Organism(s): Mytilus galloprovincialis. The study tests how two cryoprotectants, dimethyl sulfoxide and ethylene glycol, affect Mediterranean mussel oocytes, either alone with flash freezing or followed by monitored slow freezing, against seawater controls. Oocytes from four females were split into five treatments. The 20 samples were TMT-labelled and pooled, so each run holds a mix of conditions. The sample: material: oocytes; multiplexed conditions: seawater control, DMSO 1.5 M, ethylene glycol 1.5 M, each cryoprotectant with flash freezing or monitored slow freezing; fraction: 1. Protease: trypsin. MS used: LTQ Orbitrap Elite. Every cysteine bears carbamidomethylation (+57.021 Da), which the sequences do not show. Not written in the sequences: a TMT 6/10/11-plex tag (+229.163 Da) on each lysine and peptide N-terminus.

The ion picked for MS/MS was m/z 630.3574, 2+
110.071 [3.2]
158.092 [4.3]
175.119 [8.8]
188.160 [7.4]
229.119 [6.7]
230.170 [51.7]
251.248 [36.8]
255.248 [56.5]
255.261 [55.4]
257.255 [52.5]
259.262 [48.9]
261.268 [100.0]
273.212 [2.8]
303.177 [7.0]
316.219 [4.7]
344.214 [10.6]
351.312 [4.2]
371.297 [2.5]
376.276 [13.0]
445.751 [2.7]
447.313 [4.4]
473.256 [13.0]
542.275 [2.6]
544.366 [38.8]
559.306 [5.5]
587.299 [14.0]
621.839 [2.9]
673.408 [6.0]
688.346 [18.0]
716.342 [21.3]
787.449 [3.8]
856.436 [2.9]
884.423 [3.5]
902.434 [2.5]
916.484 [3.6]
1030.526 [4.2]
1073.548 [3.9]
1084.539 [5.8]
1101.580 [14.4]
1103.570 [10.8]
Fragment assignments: 376.28 y1; 447.31 y2; 544.37 y3; 673.41 y4; 787.45 y5; 344.21 b1; 473.26 b2; 587.30 b3; 716.34 b4; 316.22 a1; 559.31 a3; 688.35 a4; 621.84 precursor-NH3(2+); 230.17 tag ion
Likeliest peptide: NENEPAK (90%)
Modified residues: only the fixed ones
Precursor mass error: +6.3 ppm
Explained intensity: 31%
Cleavages seen: 6 of 6
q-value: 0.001
Neutral mass: 1258.700 Da
Order taken from the database: none